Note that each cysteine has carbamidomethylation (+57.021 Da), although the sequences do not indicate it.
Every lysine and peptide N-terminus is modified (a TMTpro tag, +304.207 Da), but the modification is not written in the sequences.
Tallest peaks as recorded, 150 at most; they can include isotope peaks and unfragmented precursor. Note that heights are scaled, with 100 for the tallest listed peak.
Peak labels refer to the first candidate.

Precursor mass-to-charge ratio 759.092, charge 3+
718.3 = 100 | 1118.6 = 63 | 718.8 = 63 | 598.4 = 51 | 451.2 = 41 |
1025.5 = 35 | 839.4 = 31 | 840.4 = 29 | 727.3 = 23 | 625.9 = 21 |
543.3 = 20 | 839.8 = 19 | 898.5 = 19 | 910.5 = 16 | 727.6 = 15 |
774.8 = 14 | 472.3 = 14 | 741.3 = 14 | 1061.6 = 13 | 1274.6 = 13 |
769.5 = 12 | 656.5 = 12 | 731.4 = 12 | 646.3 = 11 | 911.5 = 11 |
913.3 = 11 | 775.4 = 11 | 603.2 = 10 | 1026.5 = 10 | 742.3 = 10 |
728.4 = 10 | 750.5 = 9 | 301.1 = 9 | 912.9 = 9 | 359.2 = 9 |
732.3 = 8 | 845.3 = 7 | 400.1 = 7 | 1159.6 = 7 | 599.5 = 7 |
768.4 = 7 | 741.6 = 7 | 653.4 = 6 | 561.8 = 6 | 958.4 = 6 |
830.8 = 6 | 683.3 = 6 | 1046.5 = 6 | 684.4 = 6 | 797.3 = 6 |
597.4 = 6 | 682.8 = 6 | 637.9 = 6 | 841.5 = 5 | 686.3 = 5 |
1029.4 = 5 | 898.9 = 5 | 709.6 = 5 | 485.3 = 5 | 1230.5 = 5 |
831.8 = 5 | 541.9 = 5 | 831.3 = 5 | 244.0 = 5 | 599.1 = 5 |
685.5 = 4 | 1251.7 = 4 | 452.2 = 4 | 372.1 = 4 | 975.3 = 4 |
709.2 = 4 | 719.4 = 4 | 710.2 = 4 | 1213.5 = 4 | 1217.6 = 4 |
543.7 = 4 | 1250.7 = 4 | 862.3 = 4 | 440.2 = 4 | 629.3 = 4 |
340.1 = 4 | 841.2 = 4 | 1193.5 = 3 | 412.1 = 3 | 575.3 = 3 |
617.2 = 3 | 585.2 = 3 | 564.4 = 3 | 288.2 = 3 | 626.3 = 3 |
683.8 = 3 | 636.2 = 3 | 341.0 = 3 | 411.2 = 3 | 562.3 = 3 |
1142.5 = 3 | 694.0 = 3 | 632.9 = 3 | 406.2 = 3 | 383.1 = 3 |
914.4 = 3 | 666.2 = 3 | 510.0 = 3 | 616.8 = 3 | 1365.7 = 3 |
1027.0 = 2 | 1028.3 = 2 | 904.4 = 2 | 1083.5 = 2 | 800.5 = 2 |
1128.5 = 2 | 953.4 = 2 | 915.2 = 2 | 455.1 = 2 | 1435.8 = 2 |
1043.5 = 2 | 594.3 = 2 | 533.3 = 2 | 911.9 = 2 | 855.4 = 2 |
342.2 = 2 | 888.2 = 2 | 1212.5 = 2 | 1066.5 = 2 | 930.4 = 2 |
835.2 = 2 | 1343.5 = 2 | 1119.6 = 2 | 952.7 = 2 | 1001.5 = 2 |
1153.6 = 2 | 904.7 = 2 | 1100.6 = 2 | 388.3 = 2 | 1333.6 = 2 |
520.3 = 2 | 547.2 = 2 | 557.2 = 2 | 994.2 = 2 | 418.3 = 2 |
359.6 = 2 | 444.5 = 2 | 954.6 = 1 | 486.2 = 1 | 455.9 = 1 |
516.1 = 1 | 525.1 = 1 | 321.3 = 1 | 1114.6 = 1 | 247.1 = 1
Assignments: 406.2 b1, 451.2 y1, 452.2 y1 isotope, 541.9 y7^2+, 561.8 b7^2+, 598.4 y2, 625.9 b9^2+ or y9^2+, 718.3 b11^2+, 727.3 y3, 731.4 y11-17^2+ or y11-18^2+, 769.5 a4, 774.8 b12^2+, 797.3 b4, 839.4 b13^2+, 840.4 y4, 910.5 b5, 911.5 y5, 913.3 b14^2+, 1025.5 y6 or b6, 1153.6 y8, 1193.5 b8, 1365.7 y10, 1435.8 b11
Top hit: TMFLLDPAGNALEFK
Assignment confidence: very strong
Also possible: none
Molecular formula: C93[13C]14H169N19[15N]4O28S | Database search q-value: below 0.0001 | Observed mass: 2274.254 Da | Order taken from the database: M2-L4, D6-P7, G9-N10

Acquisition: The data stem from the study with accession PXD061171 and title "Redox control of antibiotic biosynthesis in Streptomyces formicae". The sample under study is from Streptomyces formicae. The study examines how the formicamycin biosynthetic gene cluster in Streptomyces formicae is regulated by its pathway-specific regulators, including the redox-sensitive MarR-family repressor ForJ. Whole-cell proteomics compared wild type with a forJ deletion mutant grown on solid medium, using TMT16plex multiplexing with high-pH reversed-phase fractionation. Recorded for this sample: material: whole-cell biomass; medium: SFM agar; time: 5 days growth. Digestion enzyme: trypsin. MS2 spectra: CID, acquired on Orbitrap Eclipse. Low-resolution MS/MS; allow 0.5 m/z on fragment masses.